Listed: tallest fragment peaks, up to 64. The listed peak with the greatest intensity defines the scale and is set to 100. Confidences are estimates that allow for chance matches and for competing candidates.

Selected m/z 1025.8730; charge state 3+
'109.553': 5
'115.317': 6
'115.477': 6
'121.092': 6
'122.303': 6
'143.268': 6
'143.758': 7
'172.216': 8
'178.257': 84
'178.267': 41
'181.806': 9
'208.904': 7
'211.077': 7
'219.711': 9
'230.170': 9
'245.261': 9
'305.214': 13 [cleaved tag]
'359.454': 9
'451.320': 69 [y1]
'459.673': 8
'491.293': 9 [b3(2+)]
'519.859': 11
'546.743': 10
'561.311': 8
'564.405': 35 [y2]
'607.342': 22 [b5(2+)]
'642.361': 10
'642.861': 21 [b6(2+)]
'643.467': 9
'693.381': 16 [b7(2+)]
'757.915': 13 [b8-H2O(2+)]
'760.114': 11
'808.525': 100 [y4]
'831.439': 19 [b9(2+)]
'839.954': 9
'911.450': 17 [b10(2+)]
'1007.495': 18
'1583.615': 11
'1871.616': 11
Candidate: [+304.2071]-EK[+304.2071]DTMATFEC[+57.0215]ETSEPFIK[+304.2071]
Confidence: very strong, 99%
Alternative assignments: none found
Modifications: a TMTpro tag on the N-terminus, a TMTpro tag on K2, carbamidomethylation on C10 and a TMTpro tag on K18 | Monoisotopic mass: 3074.5762 Da | Mass error: +6.8 ppm | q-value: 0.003 | Protein match: Titin (Ttn, A2ASS6) | Location: 2193-2210

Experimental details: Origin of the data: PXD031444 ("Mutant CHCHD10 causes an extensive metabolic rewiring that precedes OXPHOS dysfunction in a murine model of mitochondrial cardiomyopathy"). organism=Mus musculus. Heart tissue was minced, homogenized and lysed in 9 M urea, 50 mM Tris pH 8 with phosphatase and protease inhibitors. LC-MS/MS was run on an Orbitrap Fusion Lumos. Recorded for this sample: material: heart. For digestion, trypsin was used. Acquisition: HCD on Orbitrap Fusion Lumos.